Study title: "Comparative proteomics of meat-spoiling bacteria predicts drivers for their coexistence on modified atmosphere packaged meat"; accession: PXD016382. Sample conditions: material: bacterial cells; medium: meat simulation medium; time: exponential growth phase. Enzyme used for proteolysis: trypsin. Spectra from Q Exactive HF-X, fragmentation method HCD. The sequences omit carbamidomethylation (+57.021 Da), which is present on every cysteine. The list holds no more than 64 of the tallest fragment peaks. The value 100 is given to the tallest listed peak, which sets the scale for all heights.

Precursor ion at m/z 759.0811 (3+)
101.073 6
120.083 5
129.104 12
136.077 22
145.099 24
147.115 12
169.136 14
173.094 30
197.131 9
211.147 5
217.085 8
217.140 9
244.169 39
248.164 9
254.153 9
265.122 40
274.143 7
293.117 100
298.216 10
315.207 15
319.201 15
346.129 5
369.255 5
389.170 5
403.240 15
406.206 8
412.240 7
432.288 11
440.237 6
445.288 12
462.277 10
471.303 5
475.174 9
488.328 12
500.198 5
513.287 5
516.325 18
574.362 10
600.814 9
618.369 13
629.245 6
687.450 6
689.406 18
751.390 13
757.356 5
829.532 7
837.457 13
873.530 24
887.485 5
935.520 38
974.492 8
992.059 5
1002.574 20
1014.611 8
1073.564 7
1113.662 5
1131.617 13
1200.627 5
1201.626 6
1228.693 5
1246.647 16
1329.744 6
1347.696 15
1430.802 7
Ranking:
1. YEIPVGWTTDVNAAALGELKK	firm
Monoisotopic mass: 2274.1896 Da
Precursor error: +14.0 ppm
Intensity explained: 38%
Bonds covered: 11 of 20
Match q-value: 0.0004
Species: Carnobacterium maltaromaticum
Residues whose order the peaks leave open: Y1-E2, P4-V5, G6-W7, D10-V11, N12-A13, G17-K20
Peaks accounted for: b2 293.12; a2 265.12; y18++ 935.52; imm Y 136.08; y16++ 837.46; y1-H2O 129.10; y1 147.12; y5 574.36; internal-PVG 254.15; y10 1014.61; b3 406.21; y14 1430.80; y8 829.53; y13 1329.74; y6 687.45; internal-PVGW 440.24; y12 1228.69; y19++ 992.06